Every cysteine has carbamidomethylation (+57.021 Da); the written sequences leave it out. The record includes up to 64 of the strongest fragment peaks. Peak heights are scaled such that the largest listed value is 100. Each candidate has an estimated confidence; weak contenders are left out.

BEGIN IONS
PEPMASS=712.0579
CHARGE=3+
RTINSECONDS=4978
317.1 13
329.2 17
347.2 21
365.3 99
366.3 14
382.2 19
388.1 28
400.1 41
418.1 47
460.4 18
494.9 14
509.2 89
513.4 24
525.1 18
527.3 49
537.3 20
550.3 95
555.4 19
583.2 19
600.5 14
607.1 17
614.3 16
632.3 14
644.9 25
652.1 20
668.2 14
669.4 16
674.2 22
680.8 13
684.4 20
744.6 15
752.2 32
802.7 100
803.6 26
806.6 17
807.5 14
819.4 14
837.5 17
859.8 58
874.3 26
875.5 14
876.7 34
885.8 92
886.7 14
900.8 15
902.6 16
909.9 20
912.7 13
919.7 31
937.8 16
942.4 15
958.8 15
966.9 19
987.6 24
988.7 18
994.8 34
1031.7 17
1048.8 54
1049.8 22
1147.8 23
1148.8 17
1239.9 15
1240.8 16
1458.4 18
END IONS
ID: DSNTLTKNIVEILRGDFAK
Chance of being right: 99%
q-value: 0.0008 | Residues the ladder does not order: D1-S2, K7-I9, L13-R14, G15-D16, F17-A18
Assignments:
* 317.1 = b3
* 365.3 = y3
* 366.3 = y3 isotope
* 418.1 = b4
* 460.4 = y8²⁺
* 513.4 = b5-H2O
* 525.1 = y9²⁺
* 537.3 = y5
* 607.1 = y16³⁺
* 614.3 = b6-H2O
* 632.3 = b6
* 644.9 = y17³⁺
* 752.2 = y13²⁺
* 802.7 = y14²⁺
* 806.6 = y7
* 876.7 = b16-H2O²⁺
* 885.8 = b16²⁺
* 900.8 = y16-H2O²⁺
* 902.6 = y8-NH3
* 909.9 = y16²⁺
* 919.7 = y8
* 966.9 = y17²⁺
* 987.6 = b9
* 988.7 = b9 isotope
* 994.8 = b18²⁺
* 1048.8 = y9
* 1049.8 = y9 isotope
* 1147.8 = y10
* 1148.8 = y10 isotope

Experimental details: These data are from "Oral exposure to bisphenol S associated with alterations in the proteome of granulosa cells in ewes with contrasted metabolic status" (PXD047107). The sample was sourced from Ovis aries. Experimental condition: strain: Ile-de-France; material: granulosa cells from preovulatory follicles; fraction: gel band 2. The protein sample was treated with trypsin for digestion. The measurements were made on LTQ Orbitrap Velos. Fragments were measured at unit resolution, so match them within 0.5 m/z.